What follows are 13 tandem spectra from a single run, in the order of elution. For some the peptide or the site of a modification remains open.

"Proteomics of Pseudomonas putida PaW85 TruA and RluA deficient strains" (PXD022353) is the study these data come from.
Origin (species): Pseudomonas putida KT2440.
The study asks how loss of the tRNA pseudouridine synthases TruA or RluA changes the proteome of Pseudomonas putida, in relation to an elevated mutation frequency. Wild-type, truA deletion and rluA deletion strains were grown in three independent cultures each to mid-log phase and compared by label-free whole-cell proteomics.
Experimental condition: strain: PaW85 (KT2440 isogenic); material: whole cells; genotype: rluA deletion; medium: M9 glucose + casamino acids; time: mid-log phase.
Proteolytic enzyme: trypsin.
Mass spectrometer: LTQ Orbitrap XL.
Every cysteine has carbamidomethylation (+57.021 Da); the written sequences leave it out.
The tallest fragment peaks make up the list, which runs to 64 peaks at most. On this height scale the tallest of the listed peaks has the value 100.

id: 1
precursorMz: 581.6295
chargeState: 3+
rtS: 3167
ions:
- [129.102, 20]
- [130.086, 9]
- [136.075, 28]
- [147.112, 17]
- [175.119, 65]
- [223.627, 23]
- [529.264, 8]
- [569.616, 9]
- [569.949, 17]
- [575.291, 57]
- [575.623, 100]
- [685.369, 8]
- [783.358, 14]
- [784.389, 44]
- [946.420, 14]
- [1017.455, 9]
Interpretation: QALRSEVPHYDRDR at M+1, 60% / other, 40%
Peak labels: 136.075: imm(Y); 175.119: y1; 223.627: y3^2+; 529.264: y8^2+; 575.291: precursor-18^3+; 575.623: precursor-17^3+; 685.369: b6; 784.389: b13^2+

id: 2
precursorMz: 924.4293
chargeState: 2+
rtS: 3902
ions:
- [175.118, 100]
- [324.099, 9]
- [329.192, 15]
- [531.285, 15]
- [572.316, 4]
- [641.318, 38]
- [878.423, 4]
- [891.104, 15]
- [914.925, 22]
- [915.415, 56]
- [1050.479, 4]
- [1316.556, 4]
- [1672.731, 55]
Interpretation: YCIEAQERHEQLDR at M+1, 90%
Elemental formula: C76H119N25O27S
Calculated mass: 1845.8428 Da
Matched intensity: 89%
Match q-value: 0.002
Protein: C4-type zinc finger protein, DksA/TraR family (PP_2220, Q88KS0)
Peak labels: 175.118: y1; 324.099: b2; 531.285: y4; 641.318: y10^2+; 914.925: precursor-18^2+; 915.415: precursor-17^2+; 1050.479: b8; 1316.556: b10; 1672.731: b13

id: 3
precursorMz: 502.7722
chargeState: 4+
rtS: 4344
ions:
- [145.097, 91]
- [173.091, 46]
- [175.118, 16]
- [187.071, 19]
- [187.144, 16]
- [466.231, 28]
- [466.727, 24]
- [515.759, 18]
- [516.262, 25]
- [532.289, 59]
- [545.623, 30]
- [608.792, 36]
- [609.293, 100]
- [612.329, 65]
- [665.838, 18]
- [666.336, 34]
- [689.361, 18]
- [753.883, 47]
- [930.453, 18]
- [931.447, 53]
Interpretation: TASLKEGEKPVFYRPER at M+1, 90%
Elemental formula: C90H143N25O27
Calculated mass: 2006.0585 Da
Matched intensity: 51%
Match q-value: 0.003
Protein: Bifunctional chorismate mutase/prephenate dehydratase (pheA, Q88M06)
Peak labels: 145.097: a2; 173.091: b2; 175.118: y1; 187.071: internal-EG; 532.289: y8^2+; 545.623: y13^3+; 612.329: y15^3+; 689.361: y11^2+; 753.883: y12^2+

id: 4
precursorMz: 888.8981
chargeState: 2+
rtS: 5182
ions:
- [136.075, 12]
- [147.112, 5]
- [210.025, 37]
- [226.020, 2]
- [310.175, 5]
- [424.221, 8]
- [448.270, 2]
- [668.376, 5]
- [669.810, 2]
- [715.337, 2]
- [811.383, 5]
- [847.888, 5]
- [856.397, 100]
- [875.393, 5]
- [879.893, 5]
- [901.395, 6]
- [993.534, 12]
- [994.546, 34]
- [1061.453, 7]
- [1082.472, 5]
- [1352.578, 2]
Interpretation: RM[Oxidation]DEVIDGEYQNYK at M+1, 90%
Elemental formula: C75H114N20O28S
Calculated mass: 1774.7832 Da
Matched intensity: 59%
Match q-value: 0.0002
Protein: Pyruvate dehydrogenase E1 component (aceE, Q88QZ5)
Peak labels: 136.075: imm(Y); 147.112: y1; 310.175: y2; 424.221: y3; 715.337: y5; 856.397: precursor-64^2+; 875.393: b7; 879.893: precursor-17^2+; 901.395: y7; 1061.453: b9; 1352.578: b11

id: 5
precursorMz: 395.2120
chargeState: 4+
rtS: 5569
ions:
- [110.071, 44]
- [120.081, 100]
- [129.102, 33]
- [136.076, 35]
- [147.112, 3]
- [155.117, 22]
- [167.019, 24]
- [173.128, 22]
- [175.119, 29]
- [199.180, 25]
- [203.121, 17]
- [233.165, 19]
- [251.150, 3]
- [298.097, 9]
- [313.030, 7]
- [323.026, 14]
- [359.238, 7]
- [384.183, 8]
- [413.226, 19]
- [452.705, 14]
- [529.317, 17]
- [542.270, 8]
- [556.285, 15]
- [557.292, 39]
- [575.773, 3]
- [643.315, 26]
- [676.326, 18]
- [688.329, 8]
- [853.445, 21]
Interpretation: IISLHCPLTEHTR at M+1, 99%
Elemental formula: C68H113N21O20S
Calculated mass: 1575.8191 Da
Matched intensity: 30%
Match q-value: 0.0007
Protein: D-lactate dehydrogenase (ldhA, Q88MC4)
Peak labels: 110.071: imm(H); 175.119: y1; 199.180: a2; 384.183: y9^3+; 413.226: y3; 542.270: y4; 575.773: y9^2+; 643.315: y5; 853.445: y7

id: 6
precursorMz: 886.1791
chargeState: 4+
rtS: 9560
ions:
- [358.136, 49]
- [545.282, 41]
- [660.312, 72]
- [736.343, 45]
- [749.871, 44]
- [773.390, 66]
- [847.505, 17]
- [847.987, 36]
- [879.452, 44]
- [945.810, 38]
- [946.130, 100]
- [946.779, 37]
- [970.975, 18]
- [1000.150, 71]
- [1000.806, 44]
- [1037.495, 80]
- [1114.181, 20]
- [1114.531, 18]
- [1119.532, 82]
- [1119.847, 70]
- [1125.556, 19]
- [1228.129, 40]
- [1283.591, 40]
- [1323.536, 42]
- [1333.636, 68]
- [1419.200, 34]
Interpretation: AINDQYGIVNGHVETVHSFTNDQNLIDNFHK at M+2, 25% / ALNDQYGIVNGHVETVHSFTNDQNLIDNFHK at M+2, 25% / AINDQYGIVN[Deamidated]GHVETVHSFTNDQNLIDNFHK at M+1, 5% / other, 45%
Peak labels (top candidate): 358.136: internal-NDQ; 545.282: y4; 660.312: y5; 773.390: y6; 945.810: y25^3+; 1000.150: y26^3+; 1283.591: y22^2+

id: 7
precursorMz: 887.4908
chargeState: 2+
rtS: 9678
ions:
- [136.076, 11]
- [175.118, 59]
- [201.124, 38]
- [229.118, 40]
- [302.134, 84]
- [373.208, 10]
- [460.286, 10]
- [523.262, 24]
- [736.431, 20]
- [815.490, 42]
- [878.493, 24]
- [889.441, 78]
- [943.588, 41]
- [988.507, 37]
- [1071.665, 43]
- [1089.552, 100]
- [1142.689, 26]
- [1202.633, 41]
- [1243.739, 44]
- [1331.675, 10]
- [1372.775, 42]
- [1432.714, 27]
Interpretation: VSDVETAQKEILTIAR at M+1, 99%
Elemental formula: C76H133N21O27
Calculated mass: 1771.9680 Da
Matched intensity: 60%
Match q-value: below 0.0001
Protein: Flagellar motor switch protein FliG (fliG, Q88ET5)
Peak labels: 175.118: y1; 201.124: internal-VE-28; 229.118: internal-VE; 302.134: b3; 460.286: y4; 736.431: y13^2+; 815.490: y7; 878.493: precursor-17^2+; 943.588: y8; 1071.665: y9; 1142.689: y10; 1243.739: y11; 1372.775: y12

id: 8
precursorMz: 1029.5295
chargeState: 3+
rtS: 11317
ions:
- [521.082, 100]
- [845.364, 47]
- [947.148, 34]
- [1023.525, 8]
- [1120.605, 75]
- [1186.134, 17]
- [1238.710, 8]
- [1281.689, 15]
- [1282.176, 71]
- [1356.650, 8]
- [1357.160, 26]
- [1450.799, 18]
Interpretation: FVGGESHMPFIDTVQGPKSPVEVSADILK at M+2, 60% / other, 40%
Peak labels: 845.364: b8; 1120.605: y21^2+; 1186.134: y22^2+; 1356.650: b26^2+; 1357.160: b26^2+ isotope

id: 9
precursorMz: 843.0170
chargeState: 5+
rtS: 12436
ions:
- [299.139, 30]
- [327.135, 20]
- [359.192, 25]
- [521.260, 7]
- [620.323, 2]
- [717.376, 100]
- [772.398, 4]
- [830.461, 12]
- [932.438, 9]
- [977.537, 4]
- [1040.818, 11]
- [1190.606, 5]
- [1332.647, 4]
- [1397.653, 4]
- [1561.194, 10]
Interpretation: YYMTYDNVSGDHSGLKLRQENLLGSYDLFLPVGDTTK at M+1, 55% / other, 45%
Peak labels: 299.139: a2; 327.135: b2; 359.192: y7^2+; 521.260: y5; 620.323: y6; 717.376: y7; 830.461: y8; 977.537: y9; 1040.818: b27^3+

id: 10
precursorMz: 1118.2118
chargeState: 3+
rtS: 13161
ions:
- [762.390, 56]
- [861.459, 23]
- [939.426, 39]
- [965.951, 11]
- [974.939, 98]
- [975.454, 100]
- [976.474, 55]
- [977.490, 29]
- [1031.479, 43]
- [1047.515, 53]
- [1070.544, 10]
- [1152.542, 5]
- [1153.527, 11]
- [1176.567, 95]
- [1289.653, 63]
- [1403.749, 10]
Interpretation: MPIAIAHGEGHAEFASEEALLEADVSGCVALR at M+2, 90%
Elemental formula: C144H228N40O48S2
Calculated mass: 3349.6071 Da
Matched intensity: 81%
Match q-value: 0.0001
Protein: Phosphoribosylformylglycinamidine synthase (purL, Q88P16)
Peak labels: 762.390: y7; 861.459: y8; 939.426: b18^2+; 965.951: b19-18^2+; 974.939: b19^2+; 976.474: y9; 977.490: b10; 1031.479: b20^2+; 1047.515: y10; 1152.542: b22^2+; 1176.567: y11; 1289.653: y12

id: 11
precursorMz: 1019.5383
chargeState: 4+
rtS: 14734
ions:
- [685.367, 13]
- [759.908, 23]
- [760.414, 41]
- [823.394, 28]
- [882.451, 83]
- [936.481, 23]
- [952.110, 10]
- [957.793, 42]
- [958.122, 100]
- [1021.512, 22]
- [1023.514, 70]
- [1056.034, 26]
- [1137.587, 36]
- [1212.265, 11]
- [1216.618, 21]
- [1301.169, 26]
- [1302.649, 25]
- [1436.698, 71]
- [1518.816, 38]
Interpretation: TGVSLSTLGPGATNLVTASAYAYLGGMPMMM[Oxidation]ITGQKPIKK at M+3, 30% / TGVSLSTLGPGATNLVTASAYAYLGGMPMM[Oxidation]MITGQKPIKK at M+3, 15% / TGVSLSTLGPGATNLVTASAYAYLGGMPM[Oxidation]MMITGQKPIKK at M+3, 10% / other, 45%
The site of the modification is ambiguous.
Peak labels (top candidate): 759.908: y13^2+; 760.414: y13^2+ isotope; 882.451: y16^2+; 1056.034: y19^2+; 1137.587: y20^2+; 1216.618: y22^2+; 1302.649: y24^2+; 1518.816: y13

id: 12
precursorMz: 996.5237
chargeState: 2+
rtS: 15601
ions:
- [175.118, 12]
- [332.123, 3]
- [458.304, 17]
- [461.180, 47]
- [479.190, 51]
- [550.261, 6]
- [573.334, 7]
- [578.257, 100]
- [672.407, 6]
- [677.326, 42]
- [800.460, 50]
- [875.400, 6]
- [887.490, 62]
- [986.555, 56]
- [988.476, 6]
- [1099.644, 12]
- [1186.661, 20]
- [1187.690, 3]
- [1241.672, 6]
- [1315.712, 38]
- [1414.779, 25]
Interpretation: FN[Ammonia-loss]SFVVESLVSGAVDALVR, 70% / other, 30%
Peak labels: 175.118: y1; 332.123: b3; 458.304: y4; 461.180: b4-18; 479.190: b4; 550.261: a5; 573.334: y5; 578.257: b5; 672.407: y6; 677.326: b6; 800.460: y8; 875.400: b8-18; 887.490: y9; 986.555: y10; 988.476: b9-18; 1099.644: y11; 1186.661: y12; 1315.712: y13; 1414.779: y14

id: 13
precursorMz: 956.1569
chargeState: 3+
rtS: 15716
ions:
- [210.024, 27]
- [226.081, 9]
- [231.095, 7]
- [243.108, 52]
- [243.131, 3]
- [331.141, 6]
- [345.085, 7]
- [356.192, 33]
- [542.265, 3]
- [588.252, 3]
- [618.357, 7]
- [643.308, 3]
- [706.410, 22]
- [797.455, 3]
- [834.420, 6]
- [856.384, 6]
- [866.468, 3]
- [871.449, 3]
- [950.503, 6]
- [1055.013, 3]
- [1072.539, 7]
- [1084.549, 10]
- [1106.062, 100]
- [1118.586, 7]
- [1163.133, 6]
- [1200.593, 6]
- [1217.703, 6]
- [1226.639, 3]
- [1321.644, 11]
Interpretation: NQLWIPPGFAHGFVTLSETAEFLYK at M+1, 90%
Elemental formula: C138H197N31O36
Calculated mass: 2864.4538 Da
Matched intensity: 58%
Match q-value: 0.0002
Protein: dTDP-4-dehydrorhamnose 3,5-epimerase (rfbC, Q88LZ4)
Peak labels: 226.081: b2-17; 231.095: internal-ET; 243.108: b2; 356.192: b3; 542.265: b4; 871.449: y7; 1106.062: y20^2+; 1200.593: y10